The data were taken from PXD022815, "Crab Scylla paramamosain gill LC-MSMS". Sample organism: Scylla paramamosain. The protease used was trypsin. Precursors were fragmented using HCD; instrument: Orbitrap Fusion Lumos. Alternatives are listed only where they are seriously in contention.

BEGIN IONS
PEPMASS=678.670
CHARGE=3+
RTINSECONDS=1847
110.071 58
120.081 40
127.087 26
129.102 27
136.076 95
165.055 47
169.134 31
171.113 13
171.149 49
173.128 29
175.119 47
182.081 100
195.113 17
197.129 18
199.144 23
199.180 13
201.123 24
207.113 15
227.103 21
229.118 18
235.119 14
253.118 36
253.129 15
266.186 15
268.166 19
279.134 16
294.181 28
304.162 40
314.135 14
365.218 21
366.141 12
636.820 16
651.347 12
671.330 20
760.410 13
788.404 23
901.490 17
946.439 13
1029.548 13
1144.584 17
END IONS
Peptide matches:
1. VVSIDHHLQDQSEPPVAY (99%)
Share of listed intensity explained: 69%
Bond coverage: 9 of 17
Interpreted peaks: 182.08 -> y1 | 253.12 -> y2 | 199.14 -> b2 | 651.35 -> b6 | 788.40 -> b7 | 901.49 -> b8 | 1029.55 -> b9 | 1144.58 -> b10 | 636.82 -> b11++ | 268.17 -> b3-H2O | 671.33 -> b12-H2O++ | 171.15 -> a2 | 760.41 -> a7 | 169.13 -> internal PV-CO | 171.11 -> internal VA | 173.13 -> internal SI-CO | 195.11 -> internal PP | 197.13 -> internal PV | 201.12 -> internal SI | 227.10 -> internal EP | 229.12 -> internal ID | 294.18 -> internal PPV | 314.14 -> internal SEP | 365.22 -> internal PPVA | 110.07 -> Imm-H | 136.08 -> Imm-Y